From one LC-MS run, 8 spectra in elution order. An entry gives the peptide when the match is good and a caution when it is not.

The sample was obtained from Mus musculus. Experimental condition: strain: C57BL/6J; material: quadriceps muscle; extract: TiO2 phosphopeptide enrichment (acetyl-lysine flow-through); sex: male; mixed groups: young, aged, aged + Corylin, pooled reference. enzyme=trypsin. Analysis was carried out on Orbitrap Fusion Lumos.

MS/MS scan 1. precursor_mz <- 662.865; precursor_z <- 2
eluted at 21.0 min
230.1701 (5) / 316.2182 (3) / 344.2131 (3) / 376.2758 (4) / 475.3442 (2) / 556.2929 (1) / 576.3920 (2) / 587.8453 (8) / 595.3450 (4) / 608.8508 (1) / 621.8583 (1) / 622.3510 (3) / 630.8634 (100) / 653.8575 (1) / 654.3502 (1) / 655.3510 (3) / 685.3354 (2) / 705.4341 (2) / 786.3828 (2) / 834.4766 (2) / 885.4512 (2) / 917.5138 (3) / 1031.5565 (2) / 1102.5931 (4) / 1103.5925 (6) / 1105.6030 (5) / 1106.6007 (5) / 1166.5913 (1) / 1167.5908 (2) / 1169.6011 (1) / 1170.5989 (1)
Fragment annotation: y1 +K[TMT6plex] 376.2758, y2 +V 475.3442, y3 +T 576.3920, y4 +Q[Deamidated] 705.4341, y5 +E 834.4766, b1 +[TMT6plex]-N 344.2131, y6-CH4SO 917.5138, b3-CH4SO 556.2929, b4-CH4SO 685.3354, b5-CH4SO 786.3828, b6-CH4SO 885.4512, a1 316.2182, prec-CH4SO++ 630.8634, prec-H2O++ 653.8575, prec-NH3++ 654.3502, cleaved tag 230.1701
Best hit: [TMT6plex]-NM[Oxidation]EQ[Deamidated]TVK[TMT6plex]
How sure: strong, 90%
Intensity explained: 74%

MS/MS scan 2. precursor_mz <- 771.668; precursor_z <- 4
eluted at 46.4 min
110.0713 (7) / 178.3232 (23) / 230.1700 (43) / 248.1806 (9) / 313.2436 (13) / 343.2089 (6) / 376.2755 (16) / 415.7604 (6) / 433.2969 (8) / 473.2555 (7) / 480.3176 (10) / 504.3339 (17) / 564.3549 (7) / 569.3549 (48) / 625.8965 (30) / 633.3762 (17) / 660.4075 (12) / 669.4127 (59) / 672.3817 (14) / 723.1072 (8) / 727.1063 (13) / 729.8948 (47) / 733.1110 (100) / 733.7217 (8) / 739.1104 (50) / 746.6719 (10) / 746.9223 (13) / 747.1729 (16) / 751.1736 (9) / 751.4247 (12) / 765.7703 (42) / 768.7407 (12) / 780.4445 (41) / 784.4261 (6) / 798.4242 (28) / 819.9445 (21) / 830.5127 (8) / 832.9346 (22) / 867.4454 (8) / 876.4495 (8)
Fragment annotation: y1 +K[TMT6plex] 376.2755, y2 +G 433.2969, y3 +A 504.3339, y4 +E 633.3762, y5 +F 780.4445, y6++ +K[TMT6plex] 569.3549, y7++ +L 625.8965, y8++ +S 669.4127, b2 +[TMT6plex]-NE 473.2555, b3 +K[TMT6plex] 830.5127, b3++ 415.7604, b8++ 672.3817, b9++ +D 729.8948, b10++ +H 798.4242, y8-H2O++ 660.4075, H immonium 110.0713, cleaved tag 230.1700
Best hit: [TMT6plex]-NEK[TMT6plex]PLTSDDHC[Methylthio]SLK[TMT6plex]FEAGK[TMT6plex] with an M+2 precursor
How sure: very strong, 99%
Intensity explained: 49% | Organism: Mus musculus

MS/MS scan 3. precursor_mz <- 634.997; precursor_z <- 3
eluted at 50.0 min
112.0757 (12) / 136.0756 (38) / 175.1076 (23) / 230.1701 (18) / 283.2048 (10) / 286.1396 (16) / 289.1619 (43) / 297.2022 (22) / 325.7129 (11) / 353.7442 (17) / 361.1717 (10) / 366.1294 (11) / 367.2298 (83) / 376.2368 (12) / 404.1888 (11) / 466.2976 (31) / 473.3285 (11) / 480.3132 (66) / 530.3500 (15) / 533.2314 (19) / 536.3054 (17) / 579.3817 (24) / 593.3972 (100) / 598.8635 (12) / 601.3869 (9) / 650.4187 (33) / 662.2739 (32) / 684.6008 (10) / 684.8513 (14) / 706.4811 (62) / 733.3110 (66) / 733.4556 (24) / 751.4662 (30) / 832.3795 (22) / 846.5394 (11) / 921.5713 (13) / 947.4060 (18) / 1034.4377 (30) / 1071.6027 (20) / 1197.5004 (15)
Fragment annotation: y3 +GGR 289.1619, y4 +D 404.1888, y5 +E 533.2314, y6 +Q[Deamidated] 662.2739, y7 +A 733.3110, y8 +V 832.3795, y9 +D 947.4060, y10 +S 1034.4377, y11 +Y 1197.5004, b1 +[TMT6plex]-H 367.2298, b2 +I 480.3132, b3 +L 593.3972, b3++ 297.2022, b4 +I 706.4811, b4++ 353.7442, b7 +YSD 1071.6027, b7++ 536.3054, internal-DVA 286.1396, internal-YSD 366.1294, Y immonium 136.0756, cleaved tag 230.1701
Best hit: [TMT6plex]-HILIYSDVAQ[Deamidated]EDGGR
How sure: very strong, 99%
Intensity explained: 70% | Organism: Mus musculus

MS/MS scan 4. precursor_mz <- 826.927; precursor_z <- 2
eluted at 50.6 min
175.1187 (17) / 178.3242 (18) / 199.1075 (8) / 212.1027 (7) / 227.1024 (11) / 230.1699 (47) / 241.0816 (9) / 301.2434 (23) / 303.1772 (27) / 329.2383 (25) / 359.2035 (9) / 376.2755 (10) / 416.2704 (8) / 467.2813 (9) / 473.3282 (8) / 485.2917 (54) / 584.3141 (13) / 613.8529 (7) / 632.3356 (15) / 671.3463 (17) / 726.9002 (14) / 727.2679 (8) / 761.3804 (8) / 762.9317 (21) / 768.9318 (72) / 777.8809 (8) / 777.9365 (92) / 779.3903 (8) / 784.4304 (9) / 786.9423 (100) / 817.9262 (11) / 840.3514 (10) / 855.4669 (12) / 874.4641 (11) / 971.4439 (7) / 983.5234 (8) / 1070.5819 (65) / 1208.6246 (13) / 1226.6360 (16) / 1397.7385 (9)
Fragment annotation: y1 +R 175.1187, y2 +Q 303.1772, b1 +[TMT6plex]-V 329.2383, b2 +S 416.2704, b5 +S[Phospho]PV 779.3903, y7-H2O 855.4669, b3-H3PO4 485.2917, b5-H2O 761.3804, b6-H2O 874.4641, a1 301.2434, prec-NH3++ 817.9262, cleaved tag 230.1699
Best hit: [TMT6plex]-VSS[Phospho]PVLETVQQR with an M+1 precursor
How sure: moderate, 65%
Other possibilities: [TMT6plex]-VSSPVLET[Phospho]VQ[Deamidated]QR (very weak, 10%)

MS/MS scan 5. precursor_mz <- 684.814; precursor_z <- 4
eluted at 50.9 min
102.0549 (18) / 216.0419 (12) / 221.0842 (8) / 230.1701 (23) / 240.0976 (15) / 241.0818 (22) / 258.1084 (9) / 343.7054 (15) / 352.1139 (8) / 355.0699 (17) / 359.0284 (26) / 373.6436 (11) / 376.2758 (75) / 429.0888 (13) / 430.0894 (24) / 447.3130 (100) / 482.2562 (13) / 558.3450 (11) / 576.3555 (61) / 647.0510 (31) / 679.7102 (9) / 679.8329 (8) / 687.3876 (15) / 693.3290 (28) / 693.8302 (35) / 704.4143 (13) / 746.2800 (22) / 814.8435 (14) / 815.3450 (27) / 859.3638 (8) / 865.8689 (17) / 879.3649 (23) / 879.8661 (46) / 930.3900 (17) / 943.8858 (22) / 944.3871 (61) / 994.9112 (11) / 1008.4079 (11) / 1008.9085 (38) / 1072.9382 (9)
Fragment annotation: y1 +K[TMT6plex] 376.2758, b2 +[TMT6plex]-HD 482.2562, b4 +C[Methylthio]D 746.2800, b4++ 373.6436, b5 +L 859.3638, b9++ 693.3290, b10++ +Y[Phospho] 814.8435, b11++ +E 879.3649, b12++ +E 943.8858, b13++ +E 1008.4079, E immonium 102.0549, Y(ph) immonium 216.0419, cleaved tag 230.1701, b9++ isotope 693.8302, b10++ isotope 815.3450, b11++ isotope 879.8661, b12++ isotope 944.3871, b13++ isotope 1008.9085
Best hit: [TMT6plex]-HDC[Methylthio]DLLREQY[Phospho]EEEQESK[TMT6plex] with an M+1 precursor
How sure: strong, 95%
Intensity explained: 51% | Organism: Mus musculus

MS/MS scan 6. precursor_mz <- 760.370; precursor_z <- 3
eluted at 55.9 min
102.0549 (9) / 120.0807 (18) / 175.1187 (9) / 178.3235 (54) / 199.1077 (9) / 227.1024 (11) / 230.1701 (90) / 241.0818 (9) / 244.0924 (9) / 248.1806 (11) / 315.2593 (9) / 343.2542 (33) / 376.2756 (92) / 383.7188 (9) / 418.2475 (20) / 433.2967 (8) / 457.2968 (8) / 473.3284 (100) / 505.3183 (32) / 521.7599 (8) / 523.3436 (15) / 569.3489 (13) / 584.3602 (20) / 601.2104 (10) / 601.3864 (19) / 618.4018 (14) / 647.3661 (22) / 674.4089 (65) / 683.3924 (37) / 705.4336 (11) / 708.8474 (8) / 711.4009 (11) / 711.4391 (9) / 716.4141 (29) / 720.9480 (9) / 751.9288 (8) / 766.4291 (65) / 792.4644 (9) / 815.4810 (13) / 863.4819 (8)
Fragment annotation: y1 +K[TMT6plex] 376.2756, y2 +P 473.3284, y3 +Q 601.3864, y4 +D 716.4141, y5 +V 815.4810, b1 +[TMT6plex]-L 343.2542, b3 +PE 569.3489, b4 +N 683.3924, y3-NH3 584.3602, b5-H3PO4 766.4291, b6-H3PO4 863.4819, a1 315.2593, internal-PE-CO 199.1077, internal-PE 227.1024, internal-EN 244.0924, E immonium 102.0549, cleaved tag 230.1701
Best hit: [TMT6plex]-LPENT[Phospho]PPC[Methylthio]QQVDQPK[TMT6plex] with an M+1 precursor
How sure: strong, 85%
Other possibilities: [TMT6plex]-LPENT[Phospho]PPC[Methylthio]Q[Deamidated]QVDQPK[TMT6plex] (very weak, 5%); [TMT6plex]-LPENT[Phospho]PPC[Methylthio]QQ[Deamidated]VDQPK[TMT6plex] (very weak, 5%)
Deamidation and a 13C precursor both add about 1 Da.
Intensity explained: 60% | Organism: Mus musculus

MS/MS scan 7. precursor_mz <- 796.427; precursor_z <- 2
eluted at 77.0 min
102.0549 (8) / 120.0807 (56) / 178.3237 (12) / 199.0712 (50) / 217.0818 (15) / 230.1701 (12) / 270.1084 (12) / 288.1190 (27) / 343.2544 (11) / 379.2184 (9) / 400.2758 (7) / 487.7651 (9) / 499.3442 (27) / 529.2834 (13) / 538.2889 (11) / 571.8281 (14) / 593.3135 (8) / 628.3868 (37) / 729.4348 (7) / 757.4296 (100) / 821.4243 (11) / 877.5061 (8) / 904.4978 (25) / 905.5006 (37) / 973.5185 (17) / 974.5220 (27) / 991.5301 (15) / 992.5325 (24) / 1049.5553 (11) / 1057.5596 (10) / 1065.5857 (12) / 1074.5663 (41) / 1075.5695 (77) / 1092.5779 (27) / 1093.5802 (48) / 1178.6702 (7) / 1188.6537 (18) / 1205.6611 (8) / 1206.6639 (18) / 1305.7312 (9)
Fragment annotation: y2 +ES[Dehydrated] 217.0818, y3 +A 288.1190, b1 +[TMT6plex]-I 343.2544, b2 +G 400.2758, b3 +V 499.3442, b4 +E 628.3868, b5 +E 757.4296, b6 +F 904.4978, b7 +S 991.5301, b8 +T 1092.5779, b9 +L 1205.6611, y2-H2O 199.0712, y3-H2O 270.1084, b7-H2O 973.5185, b8-H2O 1074.5663, a5 729.4348, E immonium 102.0549, F immonium 120.0807, cleaved tag 230.1701
Best hit: [TMT6plex]-IGVEEFSTLVAES[Dehydrated]
How sure: moderate, 75%
Other possibilities: [TMT6plex]-IGVEEFSTLVAE[Dehydrated]S (very weak, 10%)
The doubt is over which residue is modified.
Organism: Mus musculus

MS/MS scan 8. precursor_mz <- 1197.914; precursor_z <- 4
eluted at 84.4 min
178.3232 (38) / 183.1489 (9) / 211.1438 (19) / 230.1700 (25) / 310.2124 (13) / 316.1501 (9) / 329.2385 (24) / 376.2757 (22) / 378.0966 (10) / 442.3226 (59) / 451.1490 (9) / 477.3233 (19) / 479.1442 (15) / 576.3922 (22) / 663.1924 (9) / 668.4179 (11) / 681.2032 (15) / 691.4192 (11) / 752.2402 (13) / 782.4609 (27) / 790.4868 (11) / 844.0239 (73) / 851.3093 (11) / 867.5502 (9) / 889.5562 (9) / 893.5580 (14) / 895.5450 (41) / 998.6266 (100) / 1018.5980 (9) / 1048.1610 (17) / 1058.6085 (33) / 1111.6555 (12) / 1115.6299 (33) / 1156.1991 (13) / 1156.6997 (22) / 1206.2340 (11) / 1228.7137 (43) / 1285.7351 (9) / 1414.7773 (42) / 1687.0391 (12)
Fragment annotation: y1 +K[TMT6plex] 376.2757, y2 +T 477.3233, y3 +V 576.3922, y4 +D 691.4192, y5 +V 790.4868, y6 +V 889.5562, y7 +E 1018.5980, y11 1687.0391, y11++ 844.0239, y12++ +V 893.5580, y14++ +PL 998.6266, y15++ +V 1048.1610, y17++ +SE 1156.1991, b1 +[TMT6plex]-V 329.2385, b2 +L 442.3226, b4 +PE 668.4179, b5 +N 782.4609, b6 +I 895.5450, b7 +Y 1058.6085, b8 +G 1115.6299, b9 +I 1228.7137, b10 +G 1285.7351, b11 +E 1414.7773, a6 867.5502, internal-LP-CO 183.1489, internal-LP 211.1438, internal-VPL 310.2124, internal-VSE 316.1501, cleaved tag 230.1700, y17++ isotope 1156.6997
Best hit: [TMT6plex]-VLPENIYGIGEPC[Methylthio]ETSDAVLVSEVPLVPTK[TMT6plex]LEVVDVTK[TMT6plex] with an M+3 precursor
How sure: very strong, 99%
Intensity explained: 84% | Organism: Mus musculus